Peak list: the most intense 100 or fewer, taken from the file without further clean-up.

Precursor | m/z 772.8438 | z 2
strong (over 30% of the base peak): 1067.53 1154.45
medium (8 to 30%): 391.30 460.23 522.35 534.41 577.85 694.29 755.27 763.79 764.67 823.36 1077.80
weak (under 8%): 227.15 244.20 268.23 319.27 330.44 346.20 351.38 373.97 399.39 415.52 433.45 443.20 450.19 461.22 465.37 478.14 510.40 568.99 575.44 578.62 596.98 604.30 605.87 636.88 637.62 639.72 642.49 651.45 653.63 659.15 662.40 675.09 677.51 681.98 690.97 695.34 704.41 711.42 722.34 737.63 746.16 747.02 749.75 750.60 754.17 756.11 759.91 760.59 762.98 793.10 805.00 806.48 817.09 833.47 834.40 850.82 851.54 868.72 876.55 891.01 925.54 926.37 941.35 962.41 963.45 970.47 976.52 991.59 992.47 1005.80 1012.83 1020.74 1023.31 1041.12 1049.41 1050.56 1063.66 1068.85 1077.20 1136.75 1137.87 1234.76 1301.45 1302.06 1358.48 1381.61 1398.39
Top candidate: WGFSPFEGDGNGFK 99%
Mods: none; Molecular formula: C73H93N17O21; Theoretical neutral mass: 1543.6732 Da; Explained intensity: 62%; Bonds covered: 9 of 13; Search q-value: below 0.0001; Residues the ladder does not order: G8-D9, N11-K14
Assignments: 1067.53 y10; 1154.45 y11; 694.29 y7; 763.79 p-H2O^2; 534.41 y10^2; 460.23 b4-H2O; 823.36 y8; 522.35 y5; 391.30 b3; 577.85 y11^2; 478.14 b4; 651.45 y12^2; 1023.31 b9; 970.47 y9; 1050.56 y10-NH3; 1301.45 y12; 833.47 b7-H2O; 1358.48 y13; 722.34 b6; 1049.41 y10-H2O; 851.54 b7; 834.40 b7-H2O+i; 244.20 b2; 450.19 a4; 465.37 y4; 695.34 y7+i

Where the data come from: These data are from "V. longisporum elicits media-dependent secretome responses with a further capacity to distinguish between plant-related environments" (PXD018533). Derived from Verticillium longisporum. Experimental condition: strain: Vl43; material: culture supernatant (exoproteome); medium: simulated xylem medium; time: 4 days in test medium after 4 days pre-culture. Enzyme: trypsin. The peptide ions were fragmented by CID; the mass spectrometer was LTQ Orbitrap Velos. Expect fragment mass errors of up to 0.5 m/z.